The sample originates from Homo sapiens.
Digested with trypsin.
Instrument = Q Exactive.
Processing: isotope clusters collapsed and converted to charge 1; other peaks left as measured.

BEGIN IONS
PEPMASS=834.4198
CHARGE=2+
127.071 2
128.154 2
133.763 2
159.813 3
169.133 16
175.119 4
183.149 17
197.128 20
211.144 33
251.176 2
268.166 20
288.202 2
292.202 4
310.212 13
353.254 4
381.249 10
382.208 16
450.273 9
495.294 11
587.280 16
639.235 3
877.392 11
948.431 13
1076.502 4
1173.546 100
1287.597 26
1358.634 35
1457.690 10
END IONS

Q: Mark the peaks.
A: 169.133 internal PV-CO, 175.119 y1, 183.149 a2, 197.128 internal PV, 211.144 b2, 268.166 internal PVA, 288.202 y2, 292.202 b3-H2O, 310.212 b3, 353.254 a4, 381.249 b4, 382.208 internal PVAN, 495.294 b5, 587.280 y9++, 877.392 y6, 948.431 y7, 1076.502 y8, 1173.546 y9, 1287.597 y10, 1358.634 y11, 1457.690 y12

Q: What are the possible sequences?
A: LPVANPQAC[+57.0215]ENWLR
Reliability: secure
Could also be: -